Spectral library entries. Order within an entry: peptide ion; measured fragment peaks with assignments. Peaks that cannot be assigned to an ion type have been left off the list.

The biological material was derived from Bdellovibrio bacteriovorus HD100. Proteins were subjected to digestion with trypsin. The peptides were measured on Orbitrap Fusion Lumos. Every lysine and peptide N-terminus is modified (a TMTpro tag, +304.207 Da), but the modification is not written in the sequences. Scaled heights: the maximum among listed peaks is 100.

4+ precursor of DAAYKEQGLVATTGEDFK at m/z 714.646
305.213 4 whole tag
420.239 8 b1
451.319 100 y1
491.274 21 b2
562.312 9 b3
579.342 10 b5^2+
598.390 21 y2
643.864 8 b6^2+
707.891 11 b7^2+
736.408 37 b8^2+
792.948 32 b9^2+
842.475 19 b10^2+
877.997 11 b11^2+
899.477 9 y5
920.007 4 b12-17^2+
Posterior probability: 0.99

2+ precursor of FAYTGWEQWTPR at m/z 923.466
244.107 6 int. GW
255.145 46 y2-17
258.107 7 int. EQ
272.171 41 y2
305.214 29 whole tag
315.144 5 int. QW
355.207 5 y3-18
356.191 12 y3-17
373.218 24 y3
416.190 4 int. QWT
424.288 45 a1
444.186 5 int. WEQ
452.282 97 b1
495.323 10 a2
523.319 63 b2
542.272 3 y4-17
559.298 18 y4
658.387 14 a3
669.344 6 y5-18
670.329 5 y5-17
686.382 59 b3
687.355 74 y5
769.416 4 b4-18
787.430 36 b4
798.386 3 y6-18
816.398 15 y6
844.451 39 b5
914.458 27 precursor-18^2+
1030.529 29 b6
1059.499 46 y8
1131.573 5 a7
1142.530 3 y9-18
1159.573 42 b7
1160.547 58 y9
1259.641 3 a8
1287.630 39 b8
1323.607 52 y10
1394.645 100 y11
1473.712 11 b9
1574.752 12 b10
Posterior probability: 0.99

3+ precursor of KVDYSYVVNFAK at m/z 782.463
214.119 3 int. VN
234.124 3 int. NF-28
262.119 5 int. NF
305.213 19 whole tag
369.262 8 b1^2+
418.796 6 b2^2+
451.320 66 y1
476.310 58 b3^2+
522.357 60 y2
557.841 19 b4^2+
592.352 10 b5-18^2+
601.358 67 b5^2+
673.882 22 b6-18^2+
682.889 100 b6^2+
732.423 76 b7^2+
732.925 78 b7^2+ isotope
836.587 4 b2
838.978 23 b9^2+
839.481 29 b9^2+ isotope
882.536 39 y5
912.518 6 b10^2+
951.613 6 b3
981.609 14 y6
1114.685 5 b4
1144.662 4 y7
1201.708 7 b5
1364.777 7 b6
1394.771 5 y9
1463.842 6 b7
1562.919 4 b8
1563.911 5 b8 isotope
Posterior probability: 0.99

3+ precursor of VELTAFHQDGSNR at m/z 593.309
110.071 59 immonium H
120.081 36 immonium F
257.140 6 int. FH-28
266.124 8 int. HQ
285.134 10 int. FH
305.214 10 whole tag
404.282 34 b1
407.183 51 y7^2+
433.214 87 y4
480.719 8 y8^2+
533.324 55 b2
548.241 53 y5
646.409 40 b3
658.290 12 y6-18
659.273 27 y6-17
673.356 5 b9^2+
676.299 100 y6
719.463 4 a4
729.445 30 b4-18
747.456 43 b4
796.335 5 y7-17
800.482 26 b5-18
802.404 5 b12^2+
813.358 71 y7
818.493 65 b5
937.565 12 a6
960.428 27 y8
965.562 39 b6
1031.459 23 y9
1114.496 3 y10-18
1132.511 25 y10
1245.597 9 y11
1374.646 17 y12
Posterior probability: 0.99

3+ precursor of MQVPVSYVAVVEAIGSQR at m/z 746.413
136.075 23 immonium Y
175.118 8 y1
266.149 25 int. PVS-18
284.159 5 int. PVS
305.212 6 whole tag
390.207 10 y3
436.253 7 b1
447.229 19 y4
546.294 21 int. PVSYV
560.315 8 y5
564.312 32 b2
631.349 19 y6
635.384 8 a3
663.380 100 b3
760.388 25 y7
928.525 25 b6-18
946.531 21 b6
958.529 21 y9
1029.565 31 y10
1109.594 10 b7
1128.638 9 y11
Posterior probability: 0.99